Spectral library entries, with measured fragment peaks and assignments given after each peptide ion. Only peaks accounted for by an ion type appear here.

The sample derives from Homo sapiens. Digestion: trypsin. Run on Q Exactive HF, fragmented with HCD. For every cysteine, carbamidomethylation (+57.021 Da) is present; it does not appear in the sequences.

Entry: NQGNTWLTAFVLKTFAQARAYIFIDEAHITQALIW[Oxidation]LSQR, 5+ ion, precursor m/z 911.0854
120.0809 : 0.18 (immonium F) | 159.0917 : 0.18 (immonium W) | 175.1195 : 0.10 (y1) | 226.0824 : 0.53 (b2-NH3) | 243.1089 : 0.62 (b2) |
273.1196 : 0.12 (int(GNT)) | 283.1035 : 0.07 (b3-NH3) | 288.1349 : 0.04 (int(TW)) | 300.1304 : 0.12 (b3) | 320.1614 : 0.07 (int(TAF)) |
344.1835 : 0.12 (y5-H2O^2) | 390.2086 : 0.19 (y3) | 414.1774 : 0.08 (b4) | 503.2951 : 0.17 (y4) | 687.3568 : 0.95 (y5-H2O) |
705.3666 : 0.52 (y5) | 741.4123 : 0.10 (y12^2) | 818.4523 : 0.32 (y6) | 841.4489 : 0.08 (y14^2) | 931.5387 : 0.31 (y7) |
1002.5740 : 0.34 (y8) | 1026.8732 : 0.11 (y26^3) | 1069.5775 : 0.08 (y27^3) | 1107.2712 : 0.10 (y28^3) | 1130.6278 : 0.35 (y9) |
1189.3075 : 0.09 (y30^3) | 1214.6467 : 0.08 (y10-NH3) | 1231.6802 : 1.00 (y10) | 1246.6675 : 0.09 (y32^3) | 1247.0039 : 0.23 (y32^3 iso1) |
1344.7659 : 0.31 (y11) | 1481.8322 : 0.04 (y12)
Conf.: probable